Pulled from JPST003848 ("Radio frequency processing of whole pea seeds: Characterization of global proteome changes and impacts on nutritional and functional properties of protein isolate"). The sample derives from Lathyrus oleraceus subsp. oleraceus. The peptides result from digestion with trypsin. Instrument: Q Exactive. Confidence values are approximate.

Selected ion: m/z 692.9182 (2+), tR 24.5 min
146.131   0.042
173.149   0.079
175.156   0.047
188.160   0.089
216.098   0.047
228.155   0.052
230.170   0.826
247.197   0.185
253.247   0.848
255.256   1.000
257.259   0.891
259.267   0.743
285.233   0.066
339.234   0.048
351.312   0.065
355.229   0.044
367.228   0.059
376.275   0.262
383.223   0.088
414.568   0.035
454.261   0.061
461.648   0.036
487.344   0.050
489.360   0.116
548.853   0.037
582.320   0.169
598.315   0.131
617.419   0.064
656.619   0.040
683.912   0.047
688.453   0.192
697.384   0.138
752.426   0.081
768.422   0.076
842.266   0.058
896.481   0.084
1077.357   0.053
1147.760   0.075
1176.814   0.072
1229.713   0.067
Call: [TMT6plex]-H[Oxidation]SQVAQIK[TMT6plex]
Chance of being right: 40%
Alternative assignments: none
Observed mass: 1383.822 Da
Peaks accounted for: {"tag ion": 230.170, "a1+": 355.229, "y1+": 376.275, "b1+": 383.223, "y2+": 489.360, "b3+": 598.315, "y3+": 617.419, "precursor-H2O++": 683.912, "y4+": 688.453, "b4+": 697.384, "b5+": 768.422, "b6+": 896.481}